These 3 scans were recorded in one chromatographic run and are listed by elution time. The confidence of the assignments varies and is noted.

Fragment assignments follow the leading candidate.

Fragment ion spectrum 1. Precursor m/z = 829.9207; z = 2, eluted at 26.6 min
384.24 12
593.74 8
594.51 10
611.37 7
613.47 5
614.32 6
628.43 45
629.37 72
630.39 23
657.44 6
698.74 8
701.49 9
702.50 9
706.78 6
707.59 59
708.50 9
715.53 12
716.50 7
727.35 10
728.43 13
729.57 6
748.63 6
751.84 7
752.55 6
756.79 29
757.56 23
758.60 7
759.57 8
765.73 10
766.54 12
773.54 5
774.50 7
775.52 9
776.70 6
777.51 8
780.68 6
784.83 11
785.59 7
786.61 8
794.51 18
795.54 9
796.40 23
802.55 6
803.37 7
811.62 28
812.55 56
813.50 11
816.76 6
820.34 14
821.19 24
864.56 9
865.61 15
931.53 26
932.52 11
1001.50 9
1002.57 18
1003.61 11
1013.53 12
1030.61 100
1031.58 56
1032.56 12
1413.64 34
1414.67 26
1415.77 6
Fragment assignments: 629.37 y7; 728.43 y8 +V; 865.61 y9 +H; 1002.57 y10 +H; 594.51 y12^2 +NA; 751.84 y15^2 +SLD; 780.68 y16^2 +G; 657.44 b7; 794.51 b8 +H; 931.53 b9 +H; 1030.61 b10 +V; 1413.64 b15; 707.59 b15^2; 611.37 y7-H2O; 777.51 b8-NH3; 1013.53 b10-NH3; 821.19 precursor-H2O^2; 630.39 y7 isotope; 729.57 y8 isotope; 795.54 b8 isotope; 932.52 b9 isotope; 1003.61 y10 isotope; 1031.58 b10 isotope; 1414.67 b15 isotope
Candidate: VGSLDNAHHVPGGGN[+0.9840]VK (0.95)
Measured neutral mass: 1657.827 Da
Order not shown by the fragments: S3-D5, N6-A7, P11-N15, V16-K17

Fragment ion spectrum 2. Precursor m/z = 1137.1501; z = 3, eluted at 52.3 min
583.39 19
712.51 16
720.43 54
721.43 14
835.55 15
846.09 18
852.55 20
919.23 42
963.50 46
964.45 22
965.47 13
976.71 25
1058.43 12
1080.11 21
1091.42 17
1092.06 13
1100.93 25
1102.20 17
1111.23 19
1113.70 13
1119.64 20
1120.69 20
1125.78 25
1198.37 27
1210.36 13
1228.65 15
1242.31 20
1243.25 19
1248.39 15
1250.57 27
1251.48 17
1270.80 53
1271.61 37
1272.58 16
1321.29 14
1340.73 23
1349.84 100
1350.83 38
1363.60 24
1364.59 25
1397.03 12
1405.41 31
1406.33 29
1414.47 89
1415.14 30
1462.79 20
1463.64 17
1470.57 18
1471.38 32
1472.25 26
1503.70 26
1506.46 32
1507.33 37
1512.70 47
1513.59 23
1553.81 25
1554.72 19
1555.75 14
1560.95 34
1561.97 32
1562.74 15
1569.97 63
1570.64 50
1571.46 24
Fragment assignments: 919.23 y16^2; 976.71 y17^2 +D; 1091.42 y19^2 +DD; 1198.37 y21^2 +DV; 1242.31 y22^2 +S; 1270.80 y23^2 +G; 1321.29 y24^2 +T; 1349.84 y25^2 +G; 1414.47 y26^2 +E; 1470.57 y27^2 +I; 1506.46 y28^2 +A; 1080.11 y30^3 +IL; 583.39 b6; 712.51 b7 +E; 1228.65 b13; 1462.79 b28^2; 1569.97 b30^2 +VD
Candidate: N[+0.9840]GILAIEGTGSDVDDDM[+15.9949]SGDEKQDNESNVDPR (0.75)
Measured neutral mass: 3408.428 Da

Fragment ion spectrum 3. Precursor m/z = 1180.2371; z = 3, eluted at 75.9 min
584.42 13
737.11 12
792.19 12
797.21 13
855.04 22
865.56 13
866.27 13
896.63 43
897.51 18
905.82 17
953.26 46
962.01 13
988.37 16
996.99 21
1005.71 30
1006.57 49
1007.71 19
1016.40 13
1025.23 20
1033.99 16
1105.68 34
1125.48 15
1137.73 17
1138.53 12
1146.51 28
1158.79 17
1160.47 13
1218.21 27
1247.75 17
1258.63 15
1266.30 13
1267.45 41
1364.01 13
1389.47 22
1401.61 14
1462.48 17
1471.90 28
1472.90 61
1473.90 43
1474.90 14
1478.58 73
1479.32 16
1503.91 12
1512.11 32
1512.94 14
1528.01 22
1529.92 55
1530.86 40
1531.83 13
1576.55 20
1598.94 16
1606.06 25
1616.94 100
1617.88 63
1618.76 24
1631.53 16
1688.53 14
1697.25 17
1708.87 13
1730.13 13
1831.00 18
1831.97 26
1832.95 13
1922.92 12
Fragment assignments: 1006.57 y8; 1105.68 y9 +V; 1247.75 y11 +AA; 1472.90 y13 +PQ; 737.11 y13^2; 1529.92 y14 +G; 1616.94 y15 +S; 1730.13 y16 +I; 865.56 y16^2; 1831.00 y17 +T; 1016.40 y19^2 +TV; 1478.58 y27^2; 1528.01 y28^2 +V; 1606.06 y30^2 +GV; 584.42 b6; 1708.87 b16; 855.04 b16^2; 905.82 b17^2 +T; 1922.92 b18 +I; 962.01 b18^2; 1005.71 b19^2 +S; 1033.99 b20^2 +G; 1146.51 b22^2 +PQ; 1267.45 b25^2 +AAV; 1462.48 b28^2 +NEF; 1512.11 b29^2 +V; 1576.55 b30^2 +E; 1697.25 b32^2 +QL; 1158.79 y10-H2O; 1598.94 y15-H2O; 896.63 b17-H2O^2; 1025.23 b20-H2O^2; 1137.73 b22-H2O^2; 1631.53 b31-H2O^2; 1007.71 y8 isotope; 1473.90 y13 isotope; 1530.86 y14 isotope; 1617.88 y15 isotope
Candidate: C[+57.0215]PAGVVPAC[+71.0371]HNSEDTVTISGPQAAVNEFVEQLK (0.65)
Measured neutral mass: 3537.689 Da

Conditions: The sample is from Mus musculus. Experimental condition: run type: fraction series; material: brain; extract: whole proteome, in-gel tryptic digest; fraction: 2. The proteins had been digested by trypsin. Spectra were acquired by CID fragmentation; the instrument was LTQ Orbitrap. Low-resolution MS/MS; allow 0.5 m/z on fragment masses.